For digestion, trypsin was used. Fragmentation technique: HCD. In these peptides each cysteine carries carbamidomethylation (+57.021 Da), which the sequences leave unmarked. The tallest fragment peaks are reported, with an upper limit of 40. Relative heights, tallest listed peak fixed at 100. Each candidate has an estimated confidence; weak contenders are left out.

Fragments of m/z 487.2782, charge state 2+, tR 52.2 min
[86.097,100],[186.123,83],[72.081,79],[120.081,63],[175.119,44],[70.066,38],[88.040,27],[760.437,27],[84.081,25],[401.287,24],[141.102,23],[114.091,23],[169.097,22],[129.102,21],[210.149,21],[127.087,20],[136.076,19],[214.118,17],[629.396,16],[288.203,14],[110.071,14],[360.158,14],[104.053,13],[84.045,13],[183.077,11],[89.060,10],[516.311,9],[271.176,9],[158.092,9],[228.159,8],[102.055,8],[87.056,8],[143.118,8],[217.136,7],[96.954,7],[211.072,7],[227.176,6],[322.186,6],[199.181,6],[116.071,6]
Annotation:
175.119 → y1 +R
288.203 → y2 +L
401.287 → y3 +L
516.311 → y4 +D
629.396 → y5 +L
760.437 → y6 +M
214.118 → b2 +NV
158.092 → y1-17
271.176 → y2-17
87.056 → a1
186.123 → a2
199.181 → LL-28 internal
227.176 → LL internal
360.158 → MLD internal
72.081 → V immonium
86.097 → L/I immonium
88.040 → D immonium
104.053 → M immonium
Leading candidate: NVMLDLLR
Confidence: very high
Chemical formula: C42H76N12O12S
Precursor error: -0.8 ppm
Matched intensity: 57%
Bonds covered: 6 of 7
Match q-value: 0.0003
Residues whose order the peaks leave open: N1-V2